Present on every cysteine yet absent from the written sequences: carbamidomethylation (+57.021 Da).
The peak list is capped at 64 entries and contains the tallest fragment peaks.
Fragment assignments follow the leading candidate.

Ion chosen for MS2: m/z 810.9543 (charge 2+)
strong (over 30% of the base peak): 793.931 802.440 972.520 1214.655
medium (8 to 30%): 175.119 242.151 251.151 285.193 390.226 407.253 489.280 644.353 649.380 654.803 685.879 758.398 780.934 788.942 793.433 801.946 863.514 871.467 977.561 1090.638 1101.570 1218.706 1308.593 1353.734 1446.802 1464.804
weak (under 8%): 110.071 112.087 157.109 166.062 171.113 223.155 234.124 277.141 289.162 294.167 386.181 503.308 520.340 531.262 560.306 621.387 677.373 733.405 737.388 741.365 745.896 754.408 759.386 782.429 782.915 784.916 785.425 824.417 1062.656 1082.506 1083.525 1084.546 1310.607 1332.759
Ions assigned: 802.440 prec-NH3++, 1214.655 y10+, 972.520 y8+, 251.151 b2+, 649.380 b5+, 407.253 b3+, 1353.734 y11-NH3+, 685.879 y11++, 175.119 y1+, 242.151 int(LQ), 977.561 b8+, 801.946 prec-H2O++, 1101.570 y9+, 390.226 b3-NH3+, 1218.706 b10+, 758.398 y6+, 1446.802 b12+, 1090.638 b9+, 871.467 y7+, 644.353 y5+, 863.514 b7+, 489.280 b8++, 386.181 y3-NH3+, 745.896 y12-NH3++, 223.155 a2+, 754.408 y12++, 110.071 imm. H, 677.373 y11-NH3++, 1332.759 b11+, 157.109 y1-H2O+, 531.262 y4+, 520.340 b4+, 289.162 y2+, 112.087 imm. R-NH3, 733.405 b6-NH3+, 621.387 a5+, 1084.546 y9-NH3+, 741.365 y6-NH3+, 503.308 b4-NH3+, 294.167 int(HR)
Proposed sequence: LHRLETLNLQNNR (confidence 0.99)
Molecular formula: C68H117N25O21
Monoisotopic mass: 1619.8856 Da
Error: +5.2 ppm
Matched intensity: 71%
Cleavages seen: 12 of 12
Neutral mass: 1619.894 Da

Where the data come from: The material is from Homo sapiens. enzyme=trypsin. Fragmented by HCD.